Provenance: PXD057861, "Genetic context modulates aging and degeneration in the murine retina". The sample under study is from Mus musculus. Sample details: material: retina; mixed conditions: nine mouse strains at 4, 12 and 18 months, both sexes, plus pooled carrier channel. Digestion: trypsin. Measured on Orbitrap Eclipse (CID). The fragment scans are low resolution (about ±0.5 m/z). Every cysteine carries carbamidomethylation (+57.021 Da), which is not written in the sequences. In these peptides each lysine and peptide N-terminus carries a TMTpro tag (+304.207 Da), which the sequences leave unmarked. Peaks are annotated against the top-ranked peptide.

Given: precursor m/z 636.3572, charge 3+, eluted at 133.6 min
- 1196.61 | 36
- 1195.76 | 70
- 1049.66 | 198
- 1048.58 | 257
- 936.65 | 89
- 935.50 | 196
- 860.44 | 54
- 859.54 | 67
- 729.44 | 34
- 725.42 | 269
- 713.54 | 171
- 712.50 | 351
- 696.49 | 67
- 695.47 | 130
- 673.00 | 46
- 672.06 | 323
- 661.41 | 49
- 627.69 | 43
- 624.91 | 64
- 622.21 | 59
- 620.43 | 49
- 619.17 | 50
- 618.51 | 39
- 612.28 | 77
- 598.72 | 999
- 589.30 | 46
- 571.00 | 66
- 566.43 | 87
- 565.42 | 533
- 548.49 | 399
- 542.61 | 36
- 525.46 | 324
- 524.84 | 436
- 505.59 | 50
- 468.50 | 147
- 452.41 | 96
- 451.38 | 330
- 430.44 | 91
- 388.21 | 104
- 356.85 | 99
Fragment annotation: {"y1 +K": 451.38, "y2 +N": 565.42, "y3 +F": 712.50, "y3++": 356.85, "y4 +F": 859.54, "y4++": 430.44, "b5": 935.50, "b5++": 468.50, "b6 +L": 1048.58, "b6++": 524.84, "b7 +F": 1195.76, "b7++": 598.72, "b8++ +F": 672.06, "y3-NH3": 695.47, "b7-H2O++": 589.30, "y1 13C": 452.41, "y2 13C": 566.43, "y3-NH3 13C": 696.49, "y3 13C": 713.54, "b5 13C": 936.65, "b6 13C": 1049.66, "b7 13C": 1196.61}
Match: SIWDELFFNK
Estimated probability: 0.99
Modifications: only the fixed ones
Chemical formula: C79[13C]14H137N15[15N]4O23
Calculated mass: 1906.0486 Da
Error: +0.6 ppm
Matched intensity: 73%
Cleavages seen: 5 of 9
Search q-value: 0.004
Species: Mus musculus
Observed mass: 1906.050 Da